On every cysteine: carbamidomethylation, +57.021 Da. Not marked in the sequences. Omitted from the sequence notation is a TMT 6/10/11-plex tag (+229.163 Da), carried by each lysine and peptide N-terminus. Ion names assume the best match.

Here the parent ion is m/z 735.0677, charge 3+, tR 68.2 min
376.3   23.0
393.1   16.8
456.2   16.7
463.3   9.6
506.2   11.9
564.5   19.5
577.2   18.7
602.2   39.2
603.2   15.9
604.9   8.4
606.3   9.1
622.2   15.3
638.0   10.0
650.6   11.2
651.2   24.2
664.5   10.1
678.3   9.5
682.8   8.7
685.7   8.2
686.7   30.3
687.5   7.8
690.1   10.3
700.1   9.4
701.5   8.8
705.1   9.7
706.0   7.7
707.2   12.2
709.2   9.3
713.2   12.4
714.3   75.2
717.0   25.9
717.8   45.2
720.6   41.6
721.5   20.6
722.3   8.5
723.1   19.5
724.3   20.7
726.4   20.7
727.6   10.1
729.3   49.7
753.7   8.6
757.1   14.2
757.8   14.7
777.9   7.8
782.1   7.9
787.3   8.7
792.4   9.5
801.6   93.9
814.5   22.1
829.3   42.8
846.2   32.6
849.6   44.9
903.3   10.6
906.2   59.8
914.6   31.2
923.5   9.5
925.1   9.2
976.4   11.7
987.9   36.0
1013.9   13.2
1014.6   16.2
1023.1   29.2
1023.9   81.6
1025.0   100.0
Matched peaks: 376.3 (y1), 393.1 (b1), 506.2 (b2), 577.2 (b3 or y8++), 602.2 (y3), 603.2 (y3 isotope), 678.3 (y10++), 729.3 (p-H2O+++), 757.8 (y12++), 801.6 (b13++), 849.6 (y14++), 906.2 (y15++), 914.6 (b15++)
Suggested sequence: YIAIASTTVETAEPEK + a sodium ion in place of a proton (+21.982 Da) (site open)
Probability: 90%
Protein match: Rab GDP dissociation inhibitor alpha (Gdi1, P50396)
Species: Mus musculus

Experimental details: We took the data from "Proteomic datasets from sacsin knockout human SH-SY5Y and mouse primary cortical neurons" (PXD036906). Taxonomy: Mus musculus. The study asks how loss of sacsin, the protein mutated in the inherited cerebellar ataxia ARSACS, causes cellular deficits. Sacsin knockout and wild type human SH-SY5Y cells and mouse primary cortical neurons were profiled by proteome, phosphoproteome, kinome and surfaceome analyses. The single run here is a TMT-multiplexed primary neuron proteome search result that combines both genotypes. The proteins underwent trypsin digestion. Fragment ions were generated by CID. MS2 resolution: low (0.5 m/z tolerance).